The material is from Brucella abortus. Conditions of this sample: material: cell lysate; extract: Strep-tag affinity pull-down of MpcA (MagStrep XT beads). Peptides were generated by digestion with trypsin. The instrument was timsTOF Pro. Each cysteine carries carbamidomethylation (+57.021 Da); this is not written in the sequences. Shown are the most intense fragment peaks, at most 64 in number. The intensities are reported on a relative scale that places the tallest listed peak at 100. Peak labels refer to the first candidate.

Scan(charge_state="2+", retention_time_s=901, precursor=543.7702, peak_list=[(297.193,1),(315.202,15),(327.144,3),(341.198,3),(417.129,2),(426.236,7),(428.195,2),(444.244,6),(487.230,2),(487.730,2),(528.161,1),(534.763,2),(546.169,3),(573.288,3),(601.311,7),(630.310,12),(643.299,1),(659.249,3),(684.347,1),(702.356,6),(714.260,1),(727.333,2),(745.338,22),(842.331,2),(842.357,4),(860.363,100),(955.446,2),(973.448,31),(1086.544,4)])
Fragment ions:
297.193: y3-H2O
315.202: y3
417.129: int(DDGE)
426.236: y4-H2O
444.244: y4
487.230: y9(2+)
534.763: precursor-H2O(2+)
573.288: y5
630.310: y6
643.299: b6
727.333: y7-H2O
745.338: y7
842.357: y8-H2O
860.363: y8
955.446: y9-H2O
973.448: y9
Match: ILDDGEEPAK (confidence 0.99)
PTMs: none
Formula: C46H75N11O19
Monoisotopic mass: 1085.5241 Da
Error: +1.6 ppm
Explained intensity: 85%
Protein match: Hypothetical glycine betaine/L-proline ABC transporter, periplasmic glycine betaine-binding protein (BruAb1_1566, Q57BU2)
Position in protein: 275-284
Species: Brucella abortus
Precursor neutral mass: 1085.526 Da